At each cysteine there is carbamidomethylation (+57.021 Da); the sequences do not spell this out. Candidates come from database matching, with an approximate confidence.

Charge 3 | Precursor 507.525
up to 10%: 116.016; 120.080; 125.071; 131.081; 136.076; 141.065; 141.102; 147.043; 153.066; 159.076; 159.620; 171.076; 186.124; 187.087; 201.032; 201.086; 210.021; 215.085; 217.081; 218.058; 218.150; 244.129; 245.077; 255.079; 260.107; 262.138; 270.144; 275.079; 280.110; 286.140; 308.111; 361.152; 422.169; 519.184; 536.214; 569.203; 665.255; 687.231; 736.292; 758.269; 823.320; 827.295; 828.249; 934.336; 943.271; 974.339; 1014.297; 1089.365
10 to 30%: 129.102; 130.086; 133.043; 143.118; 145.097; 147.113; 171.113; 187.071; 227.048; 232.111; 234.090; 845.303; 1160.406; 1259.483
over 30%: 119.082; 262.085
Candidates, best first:
- TCVADESAENCDK plus a sodium ion in place of a proton (+21.982 Da), site not determined 90%
Taxon: Homo sapiens
Peak assignments: 147.113 = y1, 262.138 = y2, 422.169 = y3, 536.214 = y4, 687.231 = y5, 758.269 = y6, 845.303 = y7, 974.339 = y8, 1089.365 = y9, 1160.406 = y10, 1259.483 = y11, 262.085 = b2, 361.152 = b3, 129.102 = y1-H2O, 130.086 = y1-NH3, 244.129 = y2-H2O, 519.184 = y4-NH3, 827.295 = y7-H2O, 234.090 = a2, 286.140 = int VAD, 133.043 = Imm-C(cam)

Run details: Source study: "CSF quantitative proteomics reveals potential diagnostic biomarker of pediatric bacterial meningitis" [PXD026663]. The material is from Homo sapiens. Experimental condition: material: cerebrospinal fluid. Enzyme: trypsin. Measured on Q Exactive. The software merged each recognised isotope cluster into one peak at charge 1.